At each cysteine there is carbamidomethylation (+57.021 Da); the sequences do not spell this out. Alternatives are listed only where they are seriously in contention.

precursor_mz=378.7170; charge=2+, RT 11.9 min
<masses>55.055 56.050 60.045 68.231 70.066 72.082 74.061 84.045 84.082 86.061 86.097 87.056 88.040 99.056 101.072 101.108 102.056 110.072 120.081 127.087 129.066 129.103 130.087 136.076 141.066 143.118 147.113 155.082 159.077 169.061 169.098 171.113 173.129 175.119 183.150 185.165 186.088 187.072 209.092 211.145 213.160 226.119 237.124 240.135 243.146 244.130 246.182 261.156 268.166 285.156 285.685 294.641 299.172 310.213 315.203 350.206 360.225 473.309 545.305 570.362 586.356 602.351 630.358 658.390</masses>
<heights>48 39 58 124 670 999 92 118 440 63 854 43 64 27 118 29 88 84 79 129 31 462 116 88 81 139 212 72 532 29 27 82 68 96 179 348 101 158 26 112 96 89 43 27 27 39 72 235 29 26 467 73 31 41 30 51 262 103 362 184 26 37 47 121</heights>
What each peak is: none
Interpretation: not identified

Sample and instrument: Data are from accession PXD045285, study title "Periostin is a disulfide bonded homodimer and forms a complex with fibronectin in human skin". Sample from Homo sapiens. Conditions of this sample: material: skin; fraction: lower gel band. Proteolysis: trypsin. Peptides were fragmented with HCD and the spectra were recorded on Orbitrap Eclipse.